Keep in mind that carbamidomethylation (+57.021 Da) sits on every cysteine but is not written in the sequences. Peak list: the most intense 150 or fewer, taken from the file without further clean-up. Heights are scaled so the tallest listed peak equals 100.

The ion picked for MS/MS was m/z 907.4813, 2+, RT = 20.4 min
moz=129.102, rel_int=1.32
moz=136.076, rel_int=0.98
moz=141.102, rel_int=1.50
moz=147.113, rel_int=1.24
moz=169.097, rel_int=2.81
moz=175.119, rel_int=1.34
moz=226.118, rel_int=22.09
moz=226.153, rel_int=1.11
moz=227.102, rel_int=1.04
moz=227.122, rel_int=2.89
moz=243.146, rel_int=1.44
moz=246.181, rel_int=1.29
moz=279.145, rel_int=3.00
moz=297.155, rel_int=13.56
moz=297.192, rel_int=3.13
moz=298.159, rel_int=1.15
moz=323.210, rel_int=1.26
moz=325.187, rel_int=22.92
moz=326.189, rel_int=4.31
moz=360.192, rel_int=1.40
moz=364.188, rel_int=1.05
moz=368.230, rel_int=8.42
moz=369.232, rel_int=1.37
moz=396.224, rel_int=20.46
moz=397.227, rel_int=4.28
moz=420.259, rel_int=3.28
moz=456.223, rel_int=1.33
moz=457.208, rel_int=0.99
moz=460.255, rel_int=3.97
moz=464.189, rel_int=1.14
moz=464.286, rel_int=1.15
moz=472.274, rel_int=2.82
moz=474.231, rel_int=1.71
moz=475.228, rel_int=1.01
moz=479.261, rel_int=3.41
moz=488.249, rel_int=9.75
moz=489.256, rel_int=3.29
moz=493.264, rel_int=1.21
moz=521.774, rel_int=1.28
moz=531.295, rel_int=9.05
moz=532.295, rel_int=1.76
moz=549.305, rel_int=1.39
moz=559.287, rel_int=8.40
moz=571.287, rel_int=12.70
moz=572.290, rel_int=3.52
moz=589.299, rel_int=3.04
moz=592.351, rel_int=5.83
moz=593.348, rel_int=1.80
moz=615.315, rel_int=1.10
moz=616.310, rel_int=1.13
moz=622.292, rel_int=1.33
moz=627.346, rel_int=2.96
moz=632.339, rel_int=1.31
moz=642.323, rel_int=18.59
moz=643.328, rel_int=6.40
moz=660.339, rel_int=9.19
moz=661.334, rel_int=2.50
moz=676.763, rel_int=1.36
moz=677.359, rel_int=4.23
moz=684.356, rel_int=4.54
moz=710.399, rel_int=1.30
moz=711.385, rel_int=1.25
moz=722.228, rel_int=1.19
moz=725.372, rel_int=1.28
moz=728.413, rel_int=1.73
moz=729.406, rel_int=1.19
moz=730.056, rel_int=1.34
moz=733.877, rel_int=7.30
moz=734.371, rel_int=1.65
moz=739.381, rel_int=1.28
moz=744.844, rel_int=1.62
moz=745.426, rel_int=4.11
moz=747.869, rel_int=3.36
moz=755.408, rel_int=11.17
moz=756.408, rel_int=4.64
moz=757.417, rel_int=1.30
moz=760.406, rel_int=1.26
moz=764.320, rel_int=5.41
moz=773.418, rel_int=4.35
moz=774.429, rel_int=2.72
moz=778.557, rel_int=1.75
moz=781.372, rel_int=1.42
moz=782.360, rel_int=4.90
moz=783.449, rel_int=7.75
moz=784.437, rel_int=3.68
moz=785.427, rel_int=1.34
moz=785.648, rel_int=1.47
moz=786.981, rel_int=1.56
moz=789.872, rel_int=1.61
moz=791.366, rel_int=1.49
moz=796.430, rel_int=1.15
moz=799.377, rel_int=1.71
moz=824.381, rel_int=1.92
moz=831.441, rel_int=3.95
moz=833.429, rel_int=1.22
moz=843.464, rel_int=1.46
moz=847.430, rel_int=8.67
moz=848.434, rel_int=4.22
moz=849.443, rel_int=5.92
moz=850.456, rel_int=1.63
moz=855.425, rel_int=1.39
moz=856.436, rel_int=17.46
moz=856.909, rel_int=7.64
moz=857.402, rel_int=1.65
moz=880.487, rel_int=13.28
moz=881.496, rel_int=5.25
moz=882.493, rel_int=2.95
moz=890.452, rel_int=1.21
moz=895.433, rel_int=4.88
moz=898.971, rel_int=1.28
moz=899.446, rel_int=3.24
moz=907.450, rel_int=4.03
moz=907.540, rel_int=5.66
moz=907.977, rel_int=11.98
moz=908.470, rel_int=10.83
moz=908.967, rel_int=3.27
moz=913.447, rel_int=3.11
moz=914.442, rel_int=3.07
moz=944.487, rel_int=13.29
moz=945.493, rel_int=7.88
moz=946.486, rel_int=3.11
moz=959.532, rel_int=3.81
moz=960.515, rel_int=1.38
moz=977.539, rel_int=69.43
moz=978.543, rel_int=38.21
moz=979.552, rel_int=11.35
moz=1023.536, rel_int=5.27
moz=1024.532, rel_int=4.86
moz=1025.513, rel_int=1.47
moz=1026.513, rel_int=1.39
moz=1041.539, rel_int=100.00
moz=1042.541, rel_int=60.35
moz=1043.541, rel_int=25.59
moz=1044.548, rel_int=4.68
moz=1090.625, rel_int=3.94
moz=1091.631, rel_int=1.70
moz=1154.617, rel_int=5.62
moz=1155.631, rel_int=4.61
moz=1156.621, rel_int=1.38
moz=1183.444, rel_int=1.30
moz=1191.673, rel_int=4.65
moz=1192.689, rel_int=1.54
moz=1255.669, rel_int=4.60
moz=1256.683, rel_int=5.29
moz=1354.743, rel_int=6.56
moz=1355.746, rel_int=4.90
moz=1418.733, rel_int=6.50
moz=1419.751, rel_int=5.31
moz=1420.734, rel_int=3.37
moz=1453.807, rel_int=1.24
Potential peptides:
#1 APQVYTIPPPKEQM[Oxidation]AK [0.99]
Modifications: oxidation on M14 | Theoretical neutral mass: 1812.9444 Da | Explained intensity: 69% | Precursor neutral mass: 1812.948 Da
Explained peaks:
129.10: y1-H2O
136.08: Y immonium
141.10: a2
147.11: y1
169.10: b2
279.15: b3-H2O
297.16: b3
298.16: b3 isotope
323.21: internal PPK
325.19: internal PQV
326.19: internal PQV isotope
364.19: internal VYT
368.23: a4
369.23: a4 isotope
396.22: b4
397.23: b4 isotope
420.26: internal PPPK
488.25: internal PQVY
489.26: internal PQVY isotope
531.30: a5
532.30: a5 isotope
549.31: internal PPPKE
559.29: b5
589.30: internal PQVYT
622.29: y5
632.34: a6
642.32: b6-H2O
643.33: b6-H2O isotope
660.34: b6
677.36: internal PPPKEQ
745.43: a7
755.41: b7-H2O
756.41: b7-H2O isotope
757.42: b7-H2O 2nd isotope
773.42: b7
847.43: y7
848.43: y7 isotope
880.49: y8-CH4SO
881.50: y8-CH4SO isotope
882.49: y8-CH4SO 2nd isotope
898.97: prec-NH3++
944.49: y8
945.49: y8 isotope
977.54: y9-CH4SO
978.54: y9-CH4SO isotope
979.55: y9-CH4SO 2nd isotope
1023.54: y9-H2O
1024.53: y9-H2O isotope
1041.54: y9
1042.54: y9 isotope
1043.54: y9 2nd isotope
1044.55: y9 3rd isotope
1090.63: y10-CH4SO
1091.63: y10-CH4SO isotope
1154.62: y10
1191.67: y11-CH4SO
1255.67: y11
1256.68: y11 isotope
1354.74: y12-CH4SO
1355.75: y12-CH4SO isotope
1418.73: y12
1453.81: y13-CH4SO

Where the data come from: This sample is of Homo sapiens origin. Sample details: strain: HEK293T; material: cells; treatment: paclitaxel (mitotic arrest); time: mitosis; medium: DMEM with 10% fetal bovine serum; extract: anti-FLAG immunoprecipitation, in-gel digest. The enzyme used for digestion was trypsin. Data were collected with HCD fragmentation on Q Exactive HF.